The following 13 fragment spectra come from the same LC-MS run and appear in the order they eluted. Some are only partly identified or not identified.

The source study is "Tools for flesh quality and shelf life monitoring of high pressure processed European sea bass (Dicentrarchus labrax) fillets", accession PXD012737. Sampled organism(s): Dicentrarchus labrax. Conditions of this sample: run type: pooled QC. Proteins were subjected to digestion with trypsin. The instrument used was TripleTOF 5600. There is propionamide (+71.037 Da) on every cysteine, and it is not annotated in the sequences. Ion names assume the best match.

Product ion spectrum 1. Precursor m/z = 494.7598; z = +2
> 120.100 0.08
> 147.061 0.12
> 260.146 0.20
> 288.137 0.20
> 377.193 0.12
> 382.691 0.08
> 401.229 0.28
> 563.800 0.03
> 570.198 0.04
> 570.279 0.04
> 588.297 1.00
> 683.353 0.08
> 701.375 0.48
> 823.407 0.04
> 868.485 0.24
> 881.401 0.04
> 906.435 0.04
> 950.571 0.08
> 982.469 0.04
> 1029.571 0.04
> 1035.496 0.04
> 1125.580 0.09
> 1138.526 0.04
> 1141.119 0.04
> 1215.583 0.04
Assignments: 588.30: y5, 701.38: y6, 401.23: b3, 288.14: b2, 260.15: a2, 147.06: a1, 570.28: y5-H2O
Interpretation: CIIPNETK 35%; alternatively CLIPNETK 35%

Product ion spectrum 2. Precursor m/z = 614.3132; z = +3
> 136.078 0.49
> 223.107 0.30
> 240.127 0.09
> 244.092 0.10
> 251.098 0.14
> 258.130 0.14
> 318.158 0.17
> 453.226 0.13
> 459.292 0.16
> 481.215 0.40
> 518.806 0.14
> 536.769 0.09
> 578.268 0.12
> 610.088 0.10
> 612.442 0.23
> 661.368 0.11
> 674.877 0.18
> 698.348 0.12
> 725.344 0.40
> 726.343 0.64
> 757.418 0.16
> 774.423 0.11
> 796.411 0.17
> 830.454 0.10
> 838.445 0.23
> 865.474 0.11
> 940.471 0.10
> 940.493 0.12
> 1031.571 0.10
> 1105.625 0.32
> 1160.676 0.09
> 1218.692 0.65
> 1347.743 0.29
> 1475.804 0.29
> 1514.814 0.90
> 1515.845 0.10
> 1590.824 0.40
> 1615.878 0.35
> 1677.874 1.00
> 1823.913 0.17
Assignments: 1677.87: y15, 1218.69: y11, 136.08: imm. Y, 1105.63: y10, 1347.74: y12
Interpretation: YNSEEIAM(ox)ATVTALRR 50%; alternatively YSNQEIAMSTVTALRR with an M+1 precursor 40%

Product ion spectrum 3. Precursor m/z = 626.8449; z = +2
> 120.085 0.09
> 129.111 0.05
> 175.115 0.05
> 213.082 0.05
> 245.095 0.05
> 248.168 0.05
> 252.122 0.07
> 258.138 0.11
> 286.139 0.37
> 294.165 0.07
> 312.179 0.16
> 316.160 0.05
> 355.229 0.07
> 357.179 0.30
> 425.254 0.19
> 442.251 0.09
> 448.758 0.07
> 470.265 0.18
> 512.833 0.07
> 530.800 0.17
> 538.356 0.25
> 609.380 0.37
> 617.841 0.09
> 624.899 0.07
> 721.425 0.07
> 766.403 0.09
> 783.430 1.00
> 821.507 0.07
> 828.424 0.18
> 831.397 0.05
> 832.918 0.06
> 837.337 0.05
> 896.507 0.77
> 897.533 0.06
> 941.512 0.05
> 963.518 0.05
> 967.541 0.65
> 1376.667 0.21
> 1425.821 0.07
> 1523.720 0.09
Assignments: 783.43: y6, 896.51: y7, 967.54: y8, 609.38: y5, 286.14: b3, 357.18: b4, 538.36: y4, 425.25: y3, 470.27: b5, 828.42: b8, 312.18: y2, 617.84: prec-H2O^2, 766.40: y6-NH3, 294.17: y2-H2O, 448.76: y7^2, 941.51: b9
Interpretation: DGLALCALIHR 99%
Modifications: only the fixed ones; Error: -0.4 ppm

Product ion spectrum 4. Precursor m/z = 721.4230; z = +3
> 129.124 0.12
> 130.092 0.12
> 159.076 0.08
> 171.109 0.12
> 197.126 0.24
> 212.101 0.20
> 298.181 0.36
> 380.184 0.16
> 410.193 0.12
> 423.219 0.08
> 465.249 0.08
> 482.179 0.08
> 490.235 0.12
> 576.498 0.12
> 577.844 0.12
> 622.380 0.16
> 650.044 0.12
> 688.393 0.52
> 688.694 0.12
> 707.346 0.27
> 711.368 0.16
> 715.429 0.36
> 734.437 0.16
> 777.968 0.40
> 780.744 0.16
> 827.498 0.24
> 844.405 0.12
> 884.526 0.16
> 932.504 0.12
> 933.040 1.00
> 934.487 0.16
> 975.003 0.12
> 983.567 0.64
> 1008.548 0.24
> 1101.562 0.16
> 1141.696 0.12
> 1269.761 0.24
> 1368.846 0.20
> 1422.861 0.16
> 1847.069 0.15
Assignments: 933.04: y17^2, 983.57: y18^2, 777.97: y14^2, 715.43: prec-H2O^3, 298.18: b3, 197.13: b2, 827.50: y15^2, 1008.55: b10, 1269.76: y11, 1368.85: y12, 734.44: y13^2, 884.53: y16^2, 1847.07: y17-H2O
Interpretation: VPTPNVSVVDLTVRLEKPAK 90%
Modifications: none; Error: +0.1 ppm

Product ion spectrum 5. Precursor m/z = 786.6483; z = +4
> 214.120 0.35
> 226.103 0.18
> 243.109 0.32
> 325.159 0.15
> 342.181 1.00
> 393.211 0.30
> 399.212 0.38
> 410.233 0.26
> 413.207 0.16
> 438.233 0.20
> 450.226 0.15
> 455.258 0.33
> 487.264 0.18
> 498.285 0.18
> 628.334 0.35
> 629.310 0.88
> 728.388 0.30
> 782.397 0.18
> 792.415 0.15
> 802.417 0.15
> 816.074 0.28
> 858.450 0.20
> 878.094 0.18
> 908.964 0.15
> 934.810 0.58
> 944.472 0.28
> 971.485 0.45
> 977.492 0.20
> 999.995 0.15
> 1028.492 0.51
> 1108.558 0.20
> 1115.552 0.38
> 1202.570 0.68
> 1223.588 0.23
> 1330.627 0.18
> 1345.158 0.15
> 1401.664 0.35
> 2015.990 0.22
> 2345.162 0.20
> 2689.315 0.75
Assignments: 342.18: b3, 629.31: y5, 2689.32: y25, 1202.57: y11, 934.81: y26^3, 1028.49: y9, 971.49: y8, 399.21: y3, 1115.55: y10, 1401.66: y13, 214.12: b2, 455.26: b4, 243.11: int. NQ, 728.39: y6, 393.21: y7^2, 816.07: y22^3, 944.47: y17^2, 1223.59: y22^2, 2015.99: y18, 438.23: b4-NH3, 977.49: y27^3, 1108.56: y20^2, 2345.16: y21, 1330.63: y12, 498.29: y4, 782.40: y21^3, 878.09: y24^3, 908.96: y16^2, 1000.00: y18-NH3^2, 1345.16: y25^2
Interpretation: VNQIGSVTESIQACKLAQSSGWGVMVSHR 99%
Modifications: only the fixed ones; Error: -0.3 ppm

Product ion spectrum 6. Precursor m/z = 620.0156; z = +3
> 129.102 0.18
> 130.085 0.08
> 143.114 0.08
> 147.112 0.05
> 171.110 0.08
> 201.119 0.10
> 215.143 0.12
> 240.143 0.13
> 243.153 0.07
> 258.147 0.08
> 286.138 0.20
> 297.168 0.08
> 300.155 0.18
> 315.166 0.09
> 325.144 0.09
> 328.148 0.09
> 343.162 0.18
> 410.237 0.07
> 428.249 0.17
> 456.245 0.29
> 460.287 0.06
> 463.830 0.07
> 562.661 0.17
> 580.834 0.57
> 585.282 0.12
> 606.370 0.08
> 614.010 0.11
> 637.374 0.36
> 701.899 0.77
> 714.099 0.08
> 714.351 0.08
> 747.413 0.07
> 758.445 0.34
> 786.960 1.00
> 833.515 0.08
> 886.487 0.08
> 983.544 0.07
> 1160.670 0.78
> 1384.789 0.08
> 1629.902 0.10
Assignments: 786.96: y14^2, 1160.67: y10, 701.90: y12^2, 580.83: y10^2, 637.37: y11^2, 758.45: y13^2, 456.25: b5, 286.14: b3, 300.16: int. GIE, 343.16: b4, 129.10: y1-H2O, 428.25: a5, 562.66: y15^3, 585.28: b6, 614.01: prec-H2O^3, 328.15: int. PTE, 315.17: a4, 1384.79: y12-H2O, 130.09: y1-NH3, 258.15: a3, 606.37: y5, 833.52: y7, 147.11: y1
Interpretation: GDLGIEIPTEKVFIAQK 75%; alternatively GDLGIEIPTEKVFLAQK 25%

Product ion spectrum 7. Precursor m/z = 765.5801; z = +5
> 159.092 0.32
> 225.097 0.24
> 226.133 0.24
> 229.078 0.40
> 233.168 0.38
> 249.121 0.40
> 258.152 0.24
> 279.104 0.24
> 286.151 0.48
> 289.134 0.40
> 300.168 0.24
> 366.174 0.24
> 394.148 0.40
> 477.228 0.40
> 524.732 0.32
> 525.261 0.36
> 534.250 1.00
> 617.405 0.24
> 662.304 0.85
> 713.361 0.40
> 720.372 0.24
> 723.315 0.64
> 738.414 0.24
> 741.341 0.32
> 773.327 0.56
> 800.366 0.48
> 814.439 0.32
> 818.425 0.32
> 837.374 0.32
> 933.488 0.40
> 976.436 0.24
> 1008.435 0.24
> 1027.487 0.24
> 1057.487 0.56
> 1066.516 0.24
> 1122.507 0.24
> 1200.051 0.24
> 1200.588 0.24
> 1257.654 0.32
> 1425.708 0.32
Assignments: 534.25: y5, 662.30: y6, 723.32: b6, 773.33: y7-NH3, 1057.49: y18^2, 289.13: y2-NH3, 477.23: y4, 713.36: b12^2, 159.09: imm. W, 837.37: b7, 1425.71: b12, 300.17: int. IW, 366.17: int. DHL, 1008.44: y9, 1066.52: b9, 1200.05: y20^2
Interpretation: GIWHNDNKTFLVWVNEEDHLRVISMQQGGNMR 90%
Modifications: none; Error: +4.4 ppm

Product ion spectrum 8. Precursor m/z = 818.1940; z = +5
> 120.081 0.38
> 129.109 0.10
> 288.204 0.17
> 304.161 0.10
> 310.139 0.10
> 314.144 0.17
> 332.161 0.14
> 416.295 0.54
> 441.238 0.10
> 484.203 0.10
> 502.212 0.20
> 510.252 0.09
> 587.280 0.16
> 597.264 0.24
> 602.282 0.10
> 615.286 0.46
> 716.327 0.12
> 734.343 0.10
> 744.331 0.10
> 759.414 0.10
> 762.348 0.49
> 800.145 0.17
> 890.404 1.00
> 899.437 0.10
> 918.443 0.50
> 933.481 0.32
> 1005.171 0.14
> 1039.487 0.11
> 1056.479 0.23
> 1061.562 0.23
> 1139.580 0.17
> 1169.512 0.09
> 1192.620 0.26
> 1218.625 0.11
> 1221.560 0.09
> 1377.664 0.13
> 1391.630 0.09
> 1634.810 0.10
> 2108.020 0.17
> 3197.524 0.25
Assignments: 890.40: b7, 416.30: y3, 918.44: y24^3, 762.35: b6, 615.29: b5, 120.08: imm. F, 933.48: y7, 1192.62: y9, 3197.52: y28, 597.26: b5-H2O, 1061.56: y8, 1056.48: b9-H2O, 2108.02: y17, 1139.58: y19^2, 332.16: int. PSF, 1005.17: y26^3, 1218.63: y21^2, 744.33: b6-H2O, 441.24: int. PETL, 899.44: y23^3, 1391.63: b25^2, 1221.56: b10
Interpretation: CPETLFQPSFIGMESAGIHETAYNSIMKCDIDIRK 90%
Modifications: only the fixed ones; Error: -0.6 ppm

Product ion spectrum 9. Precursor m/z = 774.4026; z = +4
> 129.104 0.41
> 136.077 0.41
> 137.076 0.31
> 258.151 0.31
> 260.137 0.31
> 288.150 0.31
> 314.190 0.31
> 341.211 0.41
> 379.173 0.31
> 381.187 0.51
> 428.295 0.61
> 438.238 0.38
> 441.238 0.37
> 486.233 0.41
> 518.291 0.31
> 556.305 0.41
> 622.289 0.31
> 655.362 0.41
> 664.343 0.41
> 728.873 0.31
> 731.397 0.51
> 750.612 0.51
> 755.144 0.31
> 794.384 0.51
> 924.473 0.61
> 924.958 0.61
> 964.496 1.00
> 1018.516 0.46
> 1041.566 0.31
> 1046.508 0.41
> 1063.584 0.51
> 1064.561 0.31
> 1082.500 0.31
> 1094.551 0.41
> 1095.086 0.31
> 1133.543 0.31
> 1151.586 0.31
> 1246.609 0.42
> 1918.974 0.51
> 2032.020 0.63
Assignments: 964.50: b10, 2032.02: y18, 924.47: y16^2, 381.19: b4, 794.38: b8, 1918.97: y17, 1018.52: y9, 1246.61: y11, 129.10: y1-H2O, 1046.51: b11-NH3, 1094.55: y20^2, 1133.54: y10
Interpretation: TAHALENGLGVIACIGEKLDEREGGITEK 90%
Modifications: only the fixed ones; Error: +1.6 ppm

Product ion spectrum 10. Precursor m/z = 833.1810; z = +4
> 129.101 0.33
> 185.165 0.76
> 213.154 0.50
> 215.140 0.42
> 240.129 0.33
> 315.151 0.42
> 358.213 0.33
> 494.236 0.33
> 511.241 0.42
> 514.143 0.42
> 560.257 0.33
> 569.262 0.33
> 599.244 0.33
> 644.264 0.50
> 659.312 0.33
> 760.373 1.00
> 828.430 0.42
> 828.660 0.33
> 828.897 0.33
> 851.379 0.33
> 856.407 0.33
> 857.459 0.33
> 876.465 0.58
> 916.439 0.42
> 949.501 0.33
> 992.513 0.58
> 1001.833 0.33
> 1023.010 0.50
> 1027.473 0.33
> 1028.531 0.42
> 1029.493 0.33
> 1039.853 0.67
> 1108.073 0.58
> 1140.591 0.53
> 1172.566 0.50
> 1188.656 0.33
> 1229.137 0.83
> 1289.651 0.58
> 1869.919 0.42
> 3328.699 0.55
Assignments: 760.37: b7, 1229.14: y24^2, 185.17: a2, 1039.85: y30^3, 876.47: y26^3, 1108.07: y22^2, 1289.65: y13, 1023.01: y20^2, 129.10: y1-H2O, 560.26: y6, 856.41: b8-NH3, 857.46: b24^3, 949.50: y19^2, 1001.83: y29^3
Interpretation: VINDNFGIIEGLM(ox)STVHAITATQKTVDGPSGK 90%
Modifications: oxidation on M13; Error: -0.7 ppm

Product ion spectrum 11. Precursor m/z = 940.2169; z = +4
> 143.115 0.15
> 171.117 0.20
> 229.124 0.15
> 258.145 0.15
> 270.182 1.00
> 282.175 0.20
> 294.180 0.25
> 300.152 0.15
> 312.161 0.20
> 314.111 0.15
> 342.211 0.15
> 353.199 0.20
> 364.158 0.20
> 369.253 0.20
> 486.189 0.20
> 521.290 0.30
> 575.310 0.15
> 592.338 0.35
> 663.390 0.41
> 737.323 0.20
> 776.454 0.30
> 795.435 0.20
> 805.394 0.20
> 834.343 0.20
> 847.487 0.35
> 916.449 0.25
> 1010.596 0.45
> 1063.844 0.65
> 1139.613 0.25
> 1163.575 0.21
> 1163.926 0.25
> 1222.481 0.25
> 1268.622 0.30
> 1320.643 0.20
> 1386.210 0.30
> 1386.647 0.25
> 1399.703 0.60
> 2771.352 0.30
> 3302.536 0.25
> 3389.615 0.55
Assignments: 270.18: b3, 1063.84: y27^3, 1399.70: y12, 3389.62: y29, 663.39: y6, 592.34: y5, 847.49: y8, 776.45: y7, 2771.35: y23, 294.18: y2, 1139.61: y10, 3302.54: y28, 1163.58: y30^3, 369.25: b4, 805.39: b15-H2O^2, 258.15: int. KE, 143.12: a2, 575.31: y5-NH3
Interpretation: GLVVSLSTDDPMQFHYTKEPLMEEYAIAAQVFK 90%
Modifications: none; Error: -0.9 ppm

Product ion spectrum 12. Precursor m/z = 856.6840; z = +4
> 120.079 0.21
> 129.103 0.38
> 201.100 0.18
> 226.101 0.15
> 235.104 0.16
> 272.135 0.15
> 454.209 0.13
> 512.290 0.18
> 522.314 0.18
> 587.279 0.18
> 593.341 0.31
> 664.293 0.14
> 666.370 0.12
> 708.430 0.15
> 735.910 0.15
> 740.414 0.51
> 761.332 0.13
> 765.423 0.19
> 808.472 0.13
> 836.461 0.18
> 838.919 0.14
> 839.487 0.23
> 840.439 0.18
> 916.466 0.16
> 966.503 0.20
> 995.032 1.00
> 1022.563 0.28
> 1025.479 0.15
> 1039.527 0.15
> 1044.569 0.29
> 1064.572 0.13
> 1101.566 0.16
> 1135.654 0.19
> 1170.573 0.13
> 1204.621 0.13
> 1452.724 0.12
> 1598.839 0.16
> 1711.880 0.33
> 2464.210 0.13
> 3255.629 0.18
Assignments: 995.03: y18^2, 1044.57: y19^2, 120.08: imm. F, 966.50: y17^2, 3255.63: y28, 1101.57: y20^2, 1598.84: y14, 916.47: y8, 735.91: y13^2, 838.92: y29^4, 2464.21: y22, 1170.57: y10-NH3
Interpretation: APCDFNLKDFNVGGYIQAVLDRNLAENISR 90%
Modifications: only the fixed ones; Error: +0.8 ppm

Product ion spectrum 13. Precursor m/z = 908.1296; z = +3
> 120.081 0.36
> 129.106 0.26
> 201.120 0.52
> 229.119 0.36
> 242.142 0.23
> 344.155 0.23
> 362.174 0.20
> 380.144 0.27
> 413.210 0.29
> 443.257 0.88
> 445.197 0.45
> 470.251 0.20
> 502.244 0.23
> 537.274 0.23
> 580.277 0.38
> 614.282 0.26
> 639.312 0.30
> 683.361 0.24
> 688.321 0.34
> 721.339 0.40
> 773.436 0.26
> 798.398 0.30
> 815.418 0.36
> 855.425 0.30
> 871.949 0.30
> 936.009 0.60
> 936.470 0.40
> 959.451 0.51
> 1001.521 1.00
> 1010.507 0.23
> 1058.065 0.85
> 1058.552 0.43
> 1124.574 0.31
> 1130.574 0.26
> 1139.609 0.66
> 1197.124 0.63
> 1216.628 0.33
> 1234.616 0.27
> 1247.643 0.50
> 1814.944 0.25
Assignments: 1001.52: y17^2, 1058.07: y18^2, 1139.61: y19^2, 1197.12: y20^2, 936.01: y16^2, 201.12: a2, 1247.64: y21^2, 445.20: b4, 721.34: b6, 815.42: y14^2, 229.12: b2, 120.08: imm. F, 871.95: y15^2, 380.14: int. TDY, 1130.57: y19-H2O^2, 537.27: y9^2
Interpretation: DLTDYLMKILTERGYSFVTTAER 90%
Modifications: none; Error: -0.5 ppm